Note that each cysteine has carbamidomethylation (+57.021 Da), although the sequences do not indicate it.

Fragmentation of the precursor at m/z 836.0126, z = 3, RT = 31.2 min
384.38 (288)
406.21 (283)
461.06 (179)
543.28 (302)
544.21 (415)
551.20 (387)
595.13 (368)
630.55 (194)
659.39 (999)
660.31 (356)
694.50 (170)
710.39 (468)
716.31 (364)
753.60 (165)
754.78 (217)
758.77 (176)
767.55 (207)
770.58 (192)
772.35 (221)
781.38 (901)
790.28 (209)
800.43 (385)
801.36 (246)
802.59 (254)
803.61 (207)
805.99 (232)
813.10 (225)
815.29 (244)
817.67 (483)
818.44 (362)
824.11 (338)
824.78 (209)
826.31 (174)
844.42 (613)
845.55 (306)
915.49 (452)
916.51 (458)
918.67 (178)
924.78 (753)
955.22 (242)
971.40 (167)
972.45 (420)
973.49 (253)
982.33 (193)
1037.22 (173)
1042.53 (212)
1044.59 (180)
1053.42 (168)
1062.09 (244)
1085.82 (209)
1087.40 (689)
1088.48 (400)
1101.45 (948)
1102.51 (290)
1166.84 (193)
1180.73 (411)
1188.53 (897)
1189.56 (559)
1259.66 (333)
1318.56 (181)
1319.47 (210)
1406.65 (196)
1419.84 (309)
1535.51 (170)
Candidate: RQVCDGQQDCASGEDEQHCVK - 99%
Modifications: only the fixed ones; Calculated monoisotopic mass: 2505.0067 Da; Mass error: +3.7 ppm; Share of listed intensity explained: 64%; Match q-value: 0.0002; Order not shown by the fragments: R1-V3, C19-V20
Ions assigned: 406.21 [y3 +CVK], 543.28 [y4 +H], 800.43 [y6 +EQ], 915.49 [y7 +D], 1044.59 [y8 +E], 1101.45 [y9 +G], 1188.53 [y10 +S], 595.13 [y10++], 1259.66 [y11 +A], 630.55 [y11++], 1419.84 [y12 +C], 710.39 [y12++], 924.78 [y16++], 1062.09 [y18++ +CD], 384.38 [b3 +RQV], 544.21 [b4 +C], 659.39 [b5 +D], 716.31 [b6 +G], 844.42 [b7 +Q], 972.45 [b8 +Q], 1087.40 [b9 +D], 1318.56 [b11 +CA], 918.67 [b16++], 1180.73 [b20++], 826.31 [b7-H2O], 694.50 [b12-H2O++], 982.33 [b17++ or y17++], 660.31 [b5 isotope], 801.36 [y6 isotope], 845.55 [b7 isotope], 973.49 [b8 isotope], 1088.48 [b9 isotope], 1102.51 [y9 isotope], 1189.56 [y10 isotope]

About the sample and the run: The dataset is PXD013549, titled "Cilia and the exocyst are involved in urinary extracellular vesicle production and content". The sample was sourced from Canis lupus familiaris. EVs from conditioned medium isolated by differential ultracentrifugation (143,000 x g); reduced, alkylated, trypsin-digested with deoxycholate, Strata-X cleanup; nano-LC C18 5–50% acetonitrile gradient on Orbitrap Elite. Recorded for this sample: strain: MDCK; material: extracellular vesicles from conditioned medium; medium: MEM with 5% exosome-depleted FBS; extract: ultracentrifugation pellet, tryptic digest. The proteins underwent trypsin digestion. Mass spectrometer: LTQ Orbitrap Elite. Expect fragment mass errors of up to 0.5 m/z.